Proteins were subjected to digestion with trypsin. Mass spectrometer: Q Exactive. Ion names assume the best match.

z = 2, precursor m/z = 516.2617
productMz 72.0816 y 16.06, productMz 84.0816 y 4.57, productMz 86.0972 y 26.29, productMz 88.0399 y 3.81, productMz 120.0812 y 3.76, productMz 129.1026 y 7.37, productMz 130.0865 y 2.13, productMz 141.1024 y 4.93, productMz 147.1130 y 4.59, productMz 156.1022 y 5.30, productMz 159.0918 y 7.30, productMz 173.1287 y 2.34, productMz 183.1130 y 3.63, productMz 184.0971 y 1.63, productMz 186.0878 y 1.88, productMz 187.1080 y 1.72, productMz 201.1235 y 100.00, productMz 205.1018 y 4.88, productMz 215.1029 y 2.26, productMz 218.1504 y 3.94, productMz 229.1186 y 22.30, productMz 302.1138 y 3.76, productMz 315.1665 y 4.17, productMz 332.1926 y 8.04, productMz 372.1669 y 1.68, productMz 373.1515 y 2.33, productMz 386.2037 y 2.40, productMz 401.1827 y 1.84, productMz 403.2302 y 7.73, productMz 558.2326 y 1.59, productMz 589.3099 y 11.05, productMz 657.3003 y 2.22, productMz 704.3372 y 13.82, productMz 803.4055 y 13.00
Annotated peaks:
* 147.11 = y1
* 218.15 = y2
* 332.19 = y3
* 403.23 = y4
* 589.31 = y5
* 704.34 = y6
* 803.41 = y7
* 229.12 = b2
* 129.10 = y1-18
* 130.09 = y1-17
* 315.17 = y3-17
* 386.20 = y4-17
* 88.04 = a1
* 201.12 = a2
* 186.09 = AN internal
* 187.11 = VD-28 internal
* 215.10 = VD internal
* 302.11 = DW internal
* 372.17 = WAN internal
* 373.15 = DWA internal
* 401.18 = VDW internal
* 72.08 = imm. V
* 84.08 = imm. K-17
* 86.10 = imm. L/I
* 159.09 = imm. W
Assignment: DIVDWANAK - firm, 99%
Modifications: none | Molecular formula: C46H70N12O15 | Calculated mass: 1030.5084 Da | Precursor mass error: +0.5 ppm | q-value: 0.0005